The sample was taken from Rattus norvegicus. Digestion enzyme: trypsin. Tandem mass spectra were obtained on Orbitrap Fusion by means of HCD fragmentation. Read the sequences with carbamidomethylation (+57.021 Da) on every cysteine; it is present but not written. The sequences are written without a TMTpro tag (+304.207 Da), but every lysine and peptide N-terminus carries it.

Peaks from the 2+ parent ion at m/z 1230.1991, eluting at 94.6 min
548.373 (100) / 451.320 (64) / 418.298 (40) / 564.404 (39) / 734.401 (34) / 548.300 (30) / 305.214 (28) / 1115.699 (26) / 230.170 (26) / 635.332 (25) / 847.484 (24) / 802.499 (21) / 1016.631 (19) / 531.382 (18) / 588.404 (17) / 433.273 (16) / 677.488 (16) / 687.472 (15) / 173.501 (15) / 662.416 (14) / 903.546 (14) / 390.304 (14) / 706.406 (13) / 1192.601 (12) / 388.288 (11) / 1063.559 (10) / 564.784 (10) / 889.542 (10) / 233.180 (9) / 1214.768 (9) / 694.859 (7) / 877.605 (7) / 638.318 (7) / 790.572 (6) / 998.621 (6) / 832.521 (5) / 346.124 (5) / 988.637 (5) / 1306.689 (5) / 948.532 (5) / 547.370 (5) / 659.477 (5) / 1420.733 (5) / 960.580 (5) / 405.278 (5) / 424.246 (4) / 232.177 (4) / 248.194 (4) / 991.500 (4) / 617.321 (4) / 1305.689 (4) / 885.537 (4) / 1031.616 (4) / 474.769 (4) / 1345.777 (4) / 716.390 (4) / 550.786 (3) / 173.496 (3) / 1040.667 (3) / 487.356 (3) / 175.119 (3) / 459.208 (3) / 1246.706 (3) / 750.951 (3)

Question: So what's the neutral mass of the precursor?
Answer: Subtract 1.00728 from the m/z and multiply the result by 2: 2458.384 Da.

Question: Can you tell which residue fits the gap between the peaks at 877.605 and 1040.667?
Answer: For a gap of 163.062, the match is tyrosine (Y), with residue mass 163.063.

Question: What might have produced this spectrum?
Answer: QDSVITDEINYSLILK
Conf.: secure, 99%

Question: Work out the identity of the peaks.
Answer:
* 305.214 = tag ion
* 346.124 = int TDE
* 405.278 = a1
* 433.273 = b1
* 451.320 = y1
* 459.208 = int ITDE
* 548.300 = b2
* 564.404 = y2
* 617.321 = b3-H2O
* 635.332 = b3
* 659.477 = y3-H2O
* 677.488 = y3
* 706.406 = a4
* 716.390 = b4-H2O
* 734.401 = b4
* 790.572 = y4
* 847.484 = b5
* 877.605 = y5
* 948.532 = b6
* 1040.667 = y6
* 1063.559 = b7
* 1192.601 = b8
* 1305.689 = b9
* 1306.689 = b9 13C

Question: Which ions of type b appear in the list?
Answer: b1, b2, b3, b4, b5, b6, b7, b8 and b9.

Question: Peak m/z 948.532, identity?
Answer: m/z 948.532, ion b6, the first 6 residues (QDSVIT), charge 1+.